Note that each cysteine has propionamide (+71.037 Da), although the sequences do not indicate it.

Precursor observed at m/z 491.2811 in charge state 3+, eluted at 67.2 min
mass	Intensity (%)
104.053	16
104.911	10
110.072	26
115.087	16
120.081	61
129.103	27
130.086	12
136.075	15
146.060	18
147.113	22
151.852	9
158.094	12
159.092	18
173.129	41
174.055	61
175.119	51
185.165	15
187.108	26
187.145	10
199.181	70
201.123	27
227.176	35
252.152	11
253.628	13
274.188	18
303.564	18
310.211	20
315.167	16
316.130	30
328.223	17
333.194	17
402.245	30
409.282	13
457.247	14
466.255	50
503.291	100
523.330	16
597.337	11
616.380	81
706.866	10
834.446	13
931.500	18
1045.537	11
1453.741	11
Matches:
- LLTVNPW(diox)LTQVR - 90%
Chemical formula: C67H110N18O19 | Monoisotopic mass: 1470.8195 Da | Backbone bonds with an ion: 10 of 11 | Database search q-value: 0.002 | Protein: Low-density lipoprotein receptor-related protein 2 (LRP2, F1N6H1) | Protein positions: 4305-4316 | Taxon: Bos taurus | Order not fixed by the main ion series: none
Fragment assignments: y1-NH3 158.094, imm. W 159.092, internal-TV-CO 173.129, y1 175.119, a2 199.181, internal-TV 201.123, b2 227.176, y4 2+ 252.152, y2 274.188, b3-H2O 310.211, internal-TVN 315.167, internal-PW(diox) 316.130, b3 328.223, y3 402.245, b4-H2O 409.282, y7-H2O 2+ 457.247, y7 2+ 466.255, y4 503.291, b5-H2O 523.330, y5 616.380, y6 834.446, y7 931.500, y8 1045.537

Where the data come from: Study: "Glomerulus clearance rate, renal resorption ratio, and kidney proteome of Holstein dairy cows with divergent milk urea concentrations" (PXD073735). The sample was prepared from Bos taurus. Sample conditions: strain: German Holstein; material: kidney cortex and medulla; medium: total mixed ration, 15% crude protein. Protease: trypsin. Mass spectrometer: Q Exactive HF.